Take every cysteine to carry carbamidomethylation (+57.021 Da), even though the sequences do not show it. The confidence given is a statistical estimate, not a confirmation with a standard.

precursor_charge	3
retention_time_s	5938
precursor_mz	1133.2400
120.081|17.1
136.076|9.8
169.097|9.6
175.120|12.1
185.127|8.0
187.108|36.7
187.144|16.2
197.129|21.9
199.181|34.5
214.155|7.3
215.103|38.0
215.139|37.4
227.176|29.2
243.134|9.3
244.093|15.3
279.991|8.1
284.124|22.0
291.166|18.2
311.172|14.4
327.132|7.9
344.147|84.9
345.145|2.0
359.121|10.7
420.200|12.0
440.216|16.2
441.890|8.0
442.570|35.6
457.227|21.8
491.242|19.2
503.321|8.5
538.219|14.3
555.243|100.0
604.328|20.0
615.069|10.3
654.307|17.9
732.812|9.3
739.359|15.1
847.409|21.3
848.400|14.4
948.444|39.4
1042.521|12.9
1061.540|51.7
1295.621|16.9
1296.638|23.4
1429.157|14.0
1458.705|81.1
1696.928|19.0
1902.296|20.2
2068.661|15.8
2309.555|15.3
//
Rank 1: TIELNDAVFGLPVNEDVIYYAITNELANMR
Certainty: 90%
Not ruled out: none found
Elemental formula: C152H237N37O49S
Theoretical neutral mass: 3396.6912 Da
Mass error: +2.1 ppm
Intensity explained: 60%
Cleavages seen: 10 of 29
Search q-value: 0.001
Stretches of unproven order: T1-I2, E3-I18, Y20-A21, N24-E25, N28-M29
Matched peaks: 120.081 is imm. F, 136.076 is imm. Y, 175.120 is y1, 187.144 is a2, 197.129 is b2-H2O, 215.139 is b2, 311.172 is internal-PVN, 344.147 is internal-EDV, 359.121 is internal-NED, 420.200 is y3, 440.216 is internal-IYY, 457.227 is internal-EDVI, 491.242 is y4, 555.243 is internal-PVNED, 604.328 is y5, 654.307 is internal-PVNEDV, 739.359 is b7-H2O, 847.409 is y7, 948.444 is y8, 1042.521 is b10-H2O, 1061.540 is y9, 1295.621 is y11, 1458.705 is y12

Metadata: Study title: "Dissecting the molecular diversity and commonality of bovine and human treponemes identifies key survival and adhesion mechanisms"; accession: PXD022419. Conditions of this sample: organism: Treponema sp. T19; material: cell pellet. Digest: trypsin. Instrument of acquisition: Q Exactive.